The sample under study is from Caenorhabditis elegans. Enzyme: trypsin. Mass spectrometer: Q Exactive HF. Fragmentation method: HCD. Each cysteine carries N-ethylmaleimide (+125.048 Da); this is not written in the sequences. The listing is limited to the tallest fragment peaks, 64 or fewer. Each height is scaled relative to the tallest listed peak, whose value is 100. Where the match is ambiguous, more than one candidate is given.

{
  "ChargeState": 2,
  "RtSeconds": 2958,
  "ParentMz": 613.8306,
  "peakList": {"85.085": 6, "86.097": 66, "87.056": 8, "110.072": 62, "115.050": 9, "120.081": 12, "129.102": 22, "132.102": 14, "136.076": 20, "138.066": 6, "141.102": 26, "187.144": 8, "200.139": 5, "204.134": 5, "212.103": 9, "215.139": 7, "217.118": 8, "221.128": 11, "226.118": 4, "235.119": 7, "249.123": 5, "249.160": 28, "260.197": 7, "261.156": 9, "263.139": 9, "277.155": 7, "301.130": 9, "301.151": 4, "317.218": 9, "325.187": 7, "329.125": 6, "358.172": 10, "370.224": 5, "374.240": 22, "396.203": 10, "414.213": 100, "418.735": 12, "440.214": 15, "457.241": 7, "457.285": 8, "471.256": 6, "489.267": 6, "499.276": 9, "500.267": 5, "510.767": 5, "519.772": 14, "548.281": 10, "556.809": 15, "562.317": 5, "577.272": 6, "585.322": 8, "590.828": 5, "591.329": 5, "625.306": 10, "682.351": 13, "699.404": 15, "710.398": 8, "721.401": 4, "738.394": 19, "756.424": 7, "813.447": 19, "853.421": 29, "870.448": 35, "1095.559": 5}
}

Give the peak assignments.
132.102 [y1 +L]; 374.240 [y2 +K(gg)]; 489.267 [y3 +D]; 813.447 [y6 +PNI]; 277.155 [b2 +IY]; 414.213 [b3 +H]; 625.306 [b5 +PN]; 738.394 [b6 +I]; 853.421 [b7 +D]; 1095.559 [b8 +K(gg)]; 548.281 [b8++]; 471.256 [y3-H2O]; 585.322 [y4-NH3]; 396.203 [b3-H2O]; 249.160 [a2]; 710.398 [a6]; 212.103 [int PN]; 235.119 [int HP]; 301.130 [int YH]; 325.187 [int PNI]; 358.172 [int DK(gg)]; 440.214 [int PNID]; 682.351 [int PNIDK(gg)]; 86.097 [immonium L/I]; 87.056 [immonium N]; 110.072 [immonium H]; 136.076 [immonium Y]

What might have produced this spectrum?
IYHPNIDK(gg)L, probability 0.99

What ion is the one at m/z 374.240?
The identity of the m/z 374.240 peak is y2: the last 2 residues (KL), charge 1+.

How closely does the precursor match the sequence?
Compared with the calculated m/z (613.8300), the error amounts to +0.9 ppm.